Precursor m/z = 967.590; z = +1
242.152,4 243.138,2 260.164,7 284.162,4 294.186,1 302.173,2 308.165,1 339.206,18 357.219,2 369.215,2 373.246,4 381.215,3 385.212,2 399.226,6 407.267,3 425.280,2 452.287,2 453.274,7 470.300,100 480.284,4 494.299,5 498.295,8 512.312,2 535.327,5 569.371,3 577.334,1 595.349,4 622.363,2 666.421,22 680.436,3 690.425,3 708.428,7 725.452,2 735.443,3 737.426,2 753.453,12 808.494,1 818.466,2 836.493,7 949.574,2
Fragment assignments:
y2	260.164
y3	373.246
y4	470.300
y5	569.371
y6	666.421
y7	753.453
b3	302.173
b4	399.226
b5	498.295
b6	595.349
b7	708.428
b8	836.493
y2-H2O	242.152
y4-H2O	452.287
y4-NH3	453.274
y7-H2O	735.443
b4-H2O	381.215
b5-H2O	480.284
b6-H2O	577.334
b7-H2O	690.425
a7	680.436
a8	808.494
parent-H2O	949.574
SPV internal	284.162
PVP internal	294.186
PLQ internal	339.206
PVPL internal	407.267
PVPLQ internal	535.327
Peptide: TLSPVPLQL (0.99)
PTMs: none | Formula: C45H78N10O13 | Backbone bonds with an ion: 7 of 8 | Order not shown by the fragments: T1-L2

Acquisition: The biological material was derived from Homo sapiens. The sample: material: pancreatic islets; clinical group: non-diabetic donor; treatment: none (untreated); extract: HLA class I-bound peptides (W6/32 immunoprecipitation). Peptides analyzed as is, no protease digest. Mass spectrometer used: timsTOF SCP.